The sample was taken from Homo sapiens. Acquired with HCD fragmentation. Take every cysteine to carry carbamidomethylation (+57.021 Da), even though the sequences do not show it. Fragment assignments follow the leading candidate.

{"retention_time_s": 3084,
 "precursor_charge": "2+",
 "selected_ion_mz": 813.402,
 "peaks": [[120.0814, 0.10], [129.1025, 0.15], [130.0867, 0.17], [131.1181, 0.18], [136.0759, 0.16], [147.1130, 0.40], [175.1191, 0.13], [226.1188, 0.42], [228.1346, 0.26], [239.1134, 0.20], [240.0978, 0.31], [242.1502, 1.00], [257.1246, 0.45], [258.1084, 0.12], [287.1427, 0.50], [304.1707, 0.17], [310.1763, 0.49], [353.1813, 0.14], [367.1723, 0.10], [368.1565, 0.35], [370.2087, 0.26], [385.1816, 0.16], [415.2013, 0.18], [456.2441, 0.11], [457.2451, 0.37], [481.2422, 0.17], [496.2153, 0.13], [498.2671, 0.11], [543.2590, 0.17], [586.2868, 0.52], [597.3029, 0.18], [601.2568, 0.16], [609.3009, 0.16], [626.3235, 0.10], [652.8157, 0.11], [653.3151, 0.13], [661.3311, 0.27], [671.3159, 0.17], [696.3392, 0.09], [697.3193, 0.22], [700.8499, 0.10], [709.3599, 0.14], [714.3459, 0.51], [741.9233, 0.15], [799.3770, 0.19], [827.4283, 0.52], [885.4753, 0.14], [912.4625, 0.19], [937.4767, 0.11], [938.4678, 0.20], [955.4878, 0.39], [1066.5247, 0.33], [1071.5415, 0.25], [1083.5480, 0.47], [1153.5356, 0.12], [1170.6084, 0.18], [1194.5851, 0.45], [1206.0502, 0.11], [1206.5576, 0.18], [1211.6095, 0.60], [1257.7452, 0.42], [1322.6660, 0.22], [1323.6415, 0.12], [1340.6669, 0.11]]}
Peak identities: {"y1 +K": 147.1130, "y2 +Y": 310.1763, "y3 +F": 457.2451, "y4 +E": 586.2868, "y5 +Q": 714.3459, "y6 +L": 827.4283, "y7 +Q": 955.4878, "y8 +Q": 1083.5480, "y9 +Q": 1211.6095, "b2 +(+42.01)-ML": 287.1427, "b3 +Q": 415.2013, "b4 +Q": 543.2590, "b5 +Q": 671.3159, "b6 +Q": 799.3770, "b7 +L": 912.4625, "y1-H2O": 129.1025, "y1-NH3": 130.0867, "y5-H2O": 696.3392, "y5-NH3": 697.3193, "y7-H2O": 937.4767, "y7-NH3": 938.4678, "y8-NH3": 1066.5247, "y9-NH3": 1194.5851, "y9-H2O 2+": 597.3029, "y10-H2O 2+": 661.3311, "int QE-H2O": 240.0978, "int LQ": 242.1502, "int QQ": 257.1246, "int QE": 258.1084, "int LQQ": 370.2087, "int QQQ": 385.1816, "int LQQQ": 498.2671, "immonium F": 120.0814, "immonium Y": 136.0759}
Top hit: (+42.01)-MLQQQQLQEFYK
Assignment confidence: secure, 99%
Mods: acetylation on the N-terminus
Calculated monoisotopic mass: 1624.7919 Da
Matched intensity: 67%